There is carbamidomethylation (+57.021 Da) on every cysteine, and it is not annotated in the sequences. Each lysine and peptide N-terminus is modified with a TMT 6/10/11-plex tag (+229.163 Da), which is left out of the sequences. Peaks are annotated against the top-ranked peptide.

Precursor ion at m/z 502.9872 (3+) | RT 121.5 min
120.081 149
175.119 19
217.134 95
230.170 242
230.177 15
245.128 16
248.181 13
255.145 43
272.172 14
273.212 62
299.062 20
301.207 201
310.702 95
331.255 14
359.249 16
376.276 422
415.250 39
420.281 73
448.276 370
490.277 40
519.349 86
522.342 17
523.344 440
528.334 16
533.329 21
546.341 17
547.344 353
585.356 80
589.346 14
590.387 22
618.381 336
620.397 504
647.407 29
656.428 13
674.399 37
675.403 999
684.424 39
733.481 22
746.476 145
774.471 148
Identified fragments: 376.276 y(1); 523.344 y(2); 620.397 y(3); 310.702 y(3)++; 733.481 y(4); 301.207 b(1); 448.276 b(2); 547.344 b(3); 618.381 b(4); 675.403 b(5); 774.471 b(6); 359.249 y(1)-NH3; 273.212 a(1); 420.281 a(2); 519.349 a(3); 590.387 a(4); 647.407 a(5); 746.476 a(6); 217.134 internal PF-CO; 245.128 internal PF; 120.081 imm. F; 230.170 whole tag
Peptide matches:
  AFVAGVLPFK, probability 99%
Chemical formula: C69[13C]8H121N13[15N]2O15 | Precursor error: +1.5 ppm | Explained intensity: 91% | Backbone bonds with an ion: 9 of 9 | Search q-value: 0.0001 | Protein match: RNA 3'-terminal phosphate cyclase (RTCA, O00442) | Precursor neutral mass: 1505.940 Da | Stretches of unproven order: none
Probable second peptide in the scan: ANLGVFSVFAPR (3+, m/z 502.96): 175.119 y(1); 272.172 y(2); 415.250 b(2); 490.277 y(4); 528.334 b(3); 585.356 b(4); 589.346 y(5); 684.424 b(5)

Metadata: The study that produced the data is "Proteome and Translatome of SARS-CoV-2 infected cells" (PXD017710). The biological source of the sample is Homo sapiens. Recorded for this sample: run type: fraction series; material: cells; fraction: 8. Protein cleavage by trypsin. Fragmentation by HCD; spectra measured on Q Exactive HF.